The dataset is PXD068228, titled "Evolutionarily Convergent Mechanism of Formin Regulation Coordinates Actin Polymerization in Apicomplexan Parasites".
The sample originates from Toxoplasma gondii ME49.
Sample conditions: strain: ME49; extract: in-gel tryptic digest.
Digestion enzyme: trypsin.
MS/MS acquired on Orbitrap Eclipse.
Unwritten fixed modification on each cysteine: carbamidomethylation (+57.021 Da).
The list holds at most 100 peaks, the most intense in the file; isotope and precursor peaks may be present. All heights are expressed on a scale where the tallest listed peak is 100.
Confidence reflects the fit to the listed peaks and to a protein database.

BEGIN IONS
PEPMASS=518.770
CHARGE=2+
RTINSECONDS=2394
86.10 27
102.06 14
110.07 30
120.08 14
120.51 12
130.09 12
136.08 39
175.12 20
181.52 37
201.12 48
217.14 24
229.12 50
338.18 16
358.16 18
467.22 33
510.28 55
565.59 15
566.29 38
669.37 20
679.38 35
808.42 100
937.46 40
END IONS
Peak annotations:
y1 175.12
y2 338.18
y3 467.22
y4 566.29
y5 679.38
y6 808.42
y7 937.46
b2 229.12
b3 358.16
a2 201.12
Imm-L/I 86.10
Imm-E 102.06
Imm-Y 136.08
Top hit: VEELVEYR
Posterior probability: 99%
Molecular formula: C46H73N11O16; Calculated mass: 1035.5237 Da; Bonds covered: 7 of 7; Taxon: Toxoplasma gondii